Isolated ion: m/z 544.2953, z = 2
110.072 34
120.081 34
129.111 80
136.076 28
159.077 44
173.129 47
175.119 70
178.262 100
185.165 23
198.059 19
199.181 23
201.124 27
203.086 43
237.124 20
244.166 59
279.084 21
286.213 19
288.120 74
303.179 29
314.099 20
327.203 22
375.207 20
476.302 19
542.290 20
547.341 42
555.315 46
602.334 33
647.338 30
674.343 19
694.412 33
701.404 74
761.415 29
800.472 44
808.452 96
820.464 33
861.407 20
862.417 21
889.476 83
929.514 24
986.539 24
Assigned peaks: 159.077: b2+ | 244.166: y2+ | 288.120: b3+ | 327.203: internal-VVQ | 375.207: y3+ | 602.334: y5+ | 701.404: y6+ | 800.472: y7+ | 929.514: y8+ | 986.539: y9+
Best hit: TGEVVQVMPK (99%)
Modifications: none
Monoisotopic mass: 1086.5743 Da
Mass error: +1.6 ppm
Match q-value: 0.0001
Protein's organism: Rhizobium etli
Observed mass: 1086.576 Da
Residues the ladder does not order: Q6-V7, P9-K10

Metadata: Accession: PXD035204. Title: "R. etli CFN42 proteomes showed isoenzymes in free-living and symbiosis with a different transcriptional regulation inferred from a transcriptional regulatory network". The sample was prepared from Rhizobium etli CFN 42. Sample details: strain: CFN42; material: free-living cells; setting: free-living culture; time: 6 h growth; medium: minimal medium with ammonium chloride and succinate. The peptides come from proteins digested with trypsin. Spectra were recorded on LTQ using HCD fragmentation.